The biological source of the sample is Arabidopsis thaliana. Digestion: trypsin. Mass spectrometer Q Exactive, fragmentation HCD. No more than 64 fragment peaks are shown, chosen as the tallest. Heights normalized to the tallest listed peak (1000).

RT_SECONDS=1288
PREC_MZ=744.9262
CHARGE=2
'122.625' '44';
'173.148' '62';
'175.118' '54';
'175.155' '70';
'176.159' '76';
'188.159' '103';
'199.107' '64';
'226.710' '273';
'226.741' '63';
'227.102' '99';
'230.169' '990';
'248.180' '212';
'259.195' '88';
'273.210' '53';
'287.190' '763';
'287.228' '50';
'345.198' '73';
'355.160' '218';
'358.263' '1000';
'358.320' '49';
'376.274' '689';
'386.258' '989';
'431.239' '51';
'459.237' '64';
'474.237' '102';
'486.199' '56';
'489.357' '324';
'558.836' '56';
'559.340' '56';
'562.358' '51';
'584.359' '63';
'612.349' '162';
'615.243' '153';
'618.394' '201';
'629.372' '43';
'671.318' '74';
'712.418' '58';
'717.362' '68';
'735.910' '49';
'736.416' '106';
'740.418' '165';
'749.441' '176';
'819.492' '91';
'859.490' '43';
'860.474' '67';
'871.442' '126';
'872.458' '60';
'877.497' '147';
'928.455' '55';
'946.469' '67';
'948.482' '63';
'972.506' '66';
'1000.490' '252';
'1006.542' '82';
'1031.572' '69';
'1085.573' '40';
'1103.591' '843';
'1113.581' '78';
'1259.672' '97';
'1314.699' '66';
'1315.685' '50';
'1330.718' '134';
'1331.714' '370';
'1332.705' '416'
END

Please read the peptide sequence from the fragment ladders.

Precursor m/z 744.9262 at 2+ works out to 1487.838 Da neutral mass.

The y series is read from the C-terminus and starts from water plus a proton (19.018):
y1 376.274: +357.256 = K(+229.16)
y2 489.357: +113.083 = L/I
y3 618.394: +129.037 = E
y4 749.441: +131.047 = M
y5 877.497: +128.056 = Q
y6 1006.542: +129.045 = E
y7 1103.591: +97.049 = P
From the last y ion to the whole peptide (MH+): 385.25 = a mass that would fit R, or G + V, after taking off the terminal +229.16

b ladder, read from the N-terminal end, beginning with a proton (1.007):
b1 287.190: +286.183 = G with the terminal +229.16
b2 386.258: +99.068 = V
b4 612.349: +226.091 = a mass that would fit E + P
b5 740.418: +128.069 = Q
b6 871.442: +131.024 = M
b7 1000.490: +129.048 = E
b8 1113.581: +113.091 = L/I
(MH+ - H2O) less the final b ion: 357.25 = K(+229.16)

The matching peptide is [+229.1629]-GVPEQMEIK[+229.1629]; 1487.842 Da is its calculated mass. Caveat: nothing in these steps tells L from I.

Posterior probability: 0.99
Labelled peaks: [(376.274, "y1"), (489.357, "y2"), (618.394, "y3"), (749.441, "y4"), (877.497, "y5"), (1006.542, "y6"), (1103.591, "y7"), (287.190, "b1"), (386.258, "b2"), (612.349, "b4"), (740.418, "b5"), (871.442, "b6"), (1000.490, "b7"), (1113.581, "b8"), (859.490, "y5-H2O"), (860.474, "y5-NH3"), (1085.573, "y7-H2O"), (259.195, "a1"), (358.263, "a2"), (584.359, "a4"), (712.418, "a5"), (972.506, "a7"), (735.910, "precursor-H2O 2+"), (736.416, "precursor-NH3 2+"), (199.107, "internal-PE-CO"), (227.102, "internal-PE"), (355.160, "internal-PEQ"), (486.199, "internal-PEQM"), (615.243, "internal-PEQME"), (230.169, "tag ion"), (872.458, "b6 isotope")]